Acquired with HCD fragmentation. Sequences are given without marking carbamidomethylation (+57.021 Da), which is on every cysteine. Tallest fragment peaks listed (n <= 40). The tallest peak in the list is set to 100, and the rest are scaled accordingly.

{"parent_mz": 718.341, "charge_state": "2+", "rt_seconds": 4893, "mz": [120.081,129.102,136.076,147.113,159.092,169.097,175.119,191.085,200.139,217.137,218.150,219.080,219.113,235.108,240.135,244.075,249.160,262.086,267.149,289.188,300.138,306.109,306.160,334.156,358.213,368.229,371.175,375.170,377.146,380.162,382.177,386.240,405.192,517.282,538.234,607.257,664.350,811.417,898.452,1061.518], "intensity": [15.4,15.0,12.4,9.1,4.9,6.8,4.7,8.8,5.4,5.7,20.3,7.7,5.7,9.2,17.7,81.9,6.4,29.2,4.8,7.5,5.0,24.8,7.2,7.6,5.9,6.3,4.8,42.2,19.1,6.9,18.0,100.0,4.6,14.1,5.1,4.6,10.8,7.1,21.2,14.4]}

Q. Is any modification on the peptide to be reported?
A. Yes, report carbamylation on the N-terminus.

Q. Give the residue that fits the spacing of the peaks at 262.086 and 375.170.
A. The gap comes to 113.084. The residue that fits is leucine or isoleucine (L/I), residue mass 113.084.

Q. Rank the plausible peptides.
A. (carb)-SMLYSFFMPAAK
Certainty: secure, 99%

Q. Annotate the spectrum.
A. {"y(1)": 147.11, "y(2)": 218.15, "y(3)": 289.19, "y(4)": 386.24, "y(5)": 517.28, "y(6)": 664.35, "y(7)": 811.42, "y(8)": 898.45, "y(9)": 1061.52, "b(2)": 262.09, "b(3)": 375.17, "b(4)": 538.23, "y(1)-H2O": 129.10, "y(2)-H2O": 200.14, "y(4)-H2O": 368.23, "b(2)-H2O": 244.08, "b(5)-H2O": 607.26, "internal PA": 169.10, "internal SF": 235.11, "internal PAA": 240.14, "internal MPA": 300.14, "internal MPAA": 371.18, "internal SFF": 382.18, "immonium F": 120.08, "immonium Y": 136.08}

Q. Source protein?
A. Ubiquitin-like modifier-activating enzyme 1 (UBA1, P22314), residues 995 to 1006.

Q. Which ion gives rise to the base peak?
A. m/z 386.240 represents y(4), namely the last 4 residues (PAAK), charge 1+.

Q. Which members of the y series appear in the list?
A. y1, y2, y3, y4, y5, y6, y7, y8 and y9.